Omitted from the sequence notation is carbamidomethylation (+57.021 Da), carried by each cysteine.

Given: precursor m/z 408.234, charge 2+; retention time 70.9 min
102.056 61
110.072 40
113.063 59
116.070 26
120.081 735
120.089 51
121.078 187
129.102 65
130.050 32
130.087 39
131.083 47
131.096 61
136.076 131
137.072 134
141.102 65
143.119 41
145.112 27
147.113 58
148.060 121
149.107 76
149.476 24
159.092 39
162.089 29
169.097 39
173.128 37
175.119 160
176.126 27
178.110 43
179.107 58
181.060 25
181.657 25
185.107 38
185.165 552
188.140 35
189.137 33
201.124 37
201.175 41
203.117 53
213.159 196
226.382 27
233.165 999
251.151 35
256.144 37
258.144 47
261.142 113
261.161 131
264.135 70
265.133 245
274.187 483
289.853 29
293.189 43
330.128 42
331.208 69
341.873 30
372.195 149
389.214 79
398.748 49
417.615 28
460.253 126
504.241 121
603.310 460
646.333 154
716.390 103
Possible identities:
* VLVDDVR, 99%
Modifications: none; Molecular formula: C35H62N10O12; Calculated mass: 814.4549 Da; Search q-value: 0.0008; From protein: 6-phosphogluconate dehydrogenase, decarboxylating (LOC112292009, A9SCV7); Species: Physcomitrium patens; Precursor neutral mass: 814.453 Da; Residues whose order the peaks leave open: none
Labelled peaks: {"y1": 175.119, "a2": 185.165, "b2": 213.159, "y2": 274.187, "internal VDD": 330.128, "y3": 389.214, "y4": 504.241, "y5": 603.310, "y6": 716.390}

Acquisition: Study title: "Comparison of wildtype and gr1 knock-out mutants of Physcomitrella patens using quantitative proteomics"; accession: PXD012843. Origin (species): Physcomitrium patens. Recorded for this sample: material: protonema; treatment: low light; mixed genotypes: wild type background (plastid roGFP2 sensor line) and gr1 knockout. The protease here was trypsin. The instrument was Q Exactive, and the fragmentation method was HCD.